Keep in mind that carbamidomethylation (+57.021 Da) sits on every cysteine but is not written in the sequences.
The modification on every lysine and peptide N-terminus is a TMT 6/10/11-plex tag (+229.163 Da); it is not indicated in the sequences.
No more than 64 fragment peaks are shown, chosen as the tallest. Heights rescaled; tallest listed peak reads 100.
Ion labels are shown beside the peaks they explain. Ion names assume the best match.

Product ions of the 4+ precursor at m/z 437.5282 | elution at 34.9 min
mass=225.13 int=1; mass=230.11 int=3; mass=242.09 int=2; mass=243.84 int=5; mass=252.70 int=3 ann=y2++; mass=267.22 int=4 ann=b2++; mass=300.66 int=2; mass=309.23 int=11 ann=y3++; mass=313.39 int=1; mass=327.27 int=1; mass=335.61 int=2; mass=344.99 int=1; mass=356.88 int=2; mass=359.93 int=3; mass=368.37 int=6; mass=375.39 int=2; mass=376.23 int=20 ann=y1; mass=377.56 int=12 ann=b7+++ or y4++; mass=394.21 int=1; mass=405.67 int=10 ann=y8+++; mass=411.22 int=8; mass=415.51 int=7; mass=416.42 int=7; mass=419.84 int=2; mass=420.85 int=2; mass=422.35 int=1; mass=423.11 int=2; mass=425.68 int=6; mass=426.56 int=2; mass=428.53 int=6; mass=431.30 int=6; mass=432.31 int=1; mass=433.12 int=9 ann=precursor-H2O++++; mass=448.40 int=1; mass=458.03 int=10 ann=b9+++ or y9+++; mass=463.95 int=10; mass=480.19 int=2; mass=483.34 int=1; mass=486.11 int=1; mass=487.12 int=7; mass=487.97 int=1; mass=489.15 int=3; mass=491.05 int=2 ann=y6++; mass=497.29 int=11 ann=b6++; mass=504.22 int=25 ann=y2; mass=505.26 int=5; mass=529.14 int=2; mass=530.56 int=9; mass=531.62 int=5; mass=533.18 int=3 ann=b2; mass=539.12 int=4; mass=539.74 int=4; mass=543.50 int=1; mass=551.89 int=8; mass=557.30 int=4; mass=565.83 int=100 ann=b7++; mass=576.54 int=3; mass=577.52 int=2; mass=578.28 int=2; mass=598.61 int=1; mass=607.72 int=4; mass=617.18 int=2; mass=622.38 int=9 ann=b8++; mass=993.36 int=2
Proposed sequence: FRHPLLHIQK
Confidence in the match: 99%
PTMs: only the fixed ones
Theoretical neutral mass: 1746.0823 Da
Precursor mass error: +0.8 ppm
Bonds covered: 6 of 9
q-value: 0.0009
Protein match: Endoplasmic reticulum resident protein 44 (Erp44, Q9D1Q6)
Protein positions: 304-313
Measured neutral mass: 1746.084 Da
Stretches of unproven order: F1-R2, H3-P4

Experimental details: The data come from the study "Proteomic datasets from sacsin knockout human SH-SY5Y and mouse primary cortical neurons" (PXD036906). The sample was obtained from Mus musculus. Enzyme used for proteolysis: trypsin. Precursors were fragmented using CID. The fragment scans are low resolution (about ±0.5 m/z).